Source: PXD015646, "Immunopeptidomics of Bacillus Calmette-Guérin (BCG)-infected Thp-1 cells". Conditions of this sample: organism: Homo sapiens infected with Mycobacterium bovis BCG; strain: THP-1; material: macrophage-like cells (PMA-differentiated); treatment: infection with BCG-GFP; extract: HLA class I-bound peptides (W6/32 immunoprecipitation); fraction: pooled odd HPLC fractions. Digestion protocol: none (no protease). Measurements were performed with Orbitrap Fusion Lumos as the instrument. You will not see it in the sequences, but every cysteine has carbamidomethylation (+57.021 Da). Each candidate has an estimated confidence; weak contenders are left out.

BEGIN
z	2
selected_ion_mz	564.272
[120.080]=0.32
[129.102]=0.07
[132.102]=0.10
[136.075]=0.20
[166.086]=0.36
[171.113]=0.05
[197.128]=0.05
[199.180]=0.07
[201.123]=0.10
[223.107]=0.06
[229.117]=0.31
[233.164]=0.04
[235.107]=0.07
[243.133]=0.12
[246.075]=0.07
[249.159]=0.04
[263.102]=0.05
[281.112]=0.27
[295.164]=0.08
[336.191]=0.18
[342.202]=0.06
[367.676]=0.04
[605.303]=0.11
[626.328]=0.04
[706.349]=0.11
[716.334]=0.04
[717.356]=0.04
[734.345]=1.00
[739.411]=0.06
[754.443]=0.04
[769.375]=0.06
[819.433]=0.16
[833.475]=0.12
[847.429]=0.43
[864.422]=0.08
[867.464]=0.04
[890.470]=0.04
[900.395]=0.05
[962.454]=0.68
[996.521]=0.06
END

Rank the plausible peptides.
1) TAREFEIDF - 99%

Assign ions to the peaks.
166.086 = y1, 281.112 = y2, 605.303 = b5, 734.345 = b6, 367.676 = b6^2, 847.429 = b7, 962.454 = b8, 263.102 = y2-H2O, 716.334 = b6-H2O, 706.349 = a6, 819.433 = a7, 201.123 = ID-CO internal, 229.117 = ID internal, 243.133 = EI internal, 120.080 = Imm-F

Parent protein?
Exocyst complex component 8 (EXOC8, Q8IYI6, Homo sapiens), residues 470 to 478.

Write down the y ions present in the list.
y1 and y2.

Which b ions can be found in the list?
b5, b6, b7 and b8.